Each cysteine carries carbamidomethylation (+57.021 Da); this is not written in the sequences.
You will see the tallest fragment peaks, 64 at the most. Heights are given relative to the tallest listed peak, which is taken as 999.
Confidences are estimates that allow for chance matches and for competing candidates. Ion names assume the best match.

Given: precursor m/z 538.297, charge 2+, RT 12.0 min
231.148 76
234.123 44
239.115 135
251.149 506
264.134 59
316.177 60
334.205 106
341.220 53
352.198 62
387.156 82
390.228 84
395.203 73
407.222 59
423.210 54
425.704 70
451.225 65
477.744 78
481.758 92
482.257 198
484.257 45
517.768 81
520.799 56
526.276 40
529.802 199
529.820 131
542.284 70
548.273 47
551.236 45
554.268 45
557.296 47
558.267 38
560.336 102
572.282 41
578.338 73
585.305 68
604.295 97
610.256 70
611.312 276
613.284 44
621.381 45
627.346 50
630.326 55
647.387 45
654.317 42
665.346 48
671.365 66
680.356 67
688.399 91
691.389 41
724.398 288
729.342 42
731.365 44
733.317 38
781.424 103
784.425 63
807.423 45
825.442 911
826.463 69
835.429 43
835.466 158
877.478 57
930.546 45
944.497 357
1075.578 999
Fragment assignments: 825.442 [y7]; 251.149 [b2]; 944.497 [y8-H2O]; 724.398 [y6]; 611.312 [y5]; 481.758 [y8^2]; 352.198 [b3]; 807.423 [y7-H2O]
Call: LHTLTTSFR, 0.99
Modified residues: none
Formula: C48H78N14O14
Theoretical neutral mass: 1074.5822 Da
Protein's organism: Saccharomyces cerevisiae

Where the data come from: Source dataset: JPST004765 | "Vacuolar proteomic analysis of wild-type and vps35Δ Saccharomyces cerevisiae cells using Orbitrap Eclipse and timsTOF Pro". The sample originates from Saccharomyces cerevisiae. Experimental condition: strain: BY4741; material: isolated vacuoles; genotype: wild type; time: stationary phase. The digesting enzyme was trypsin.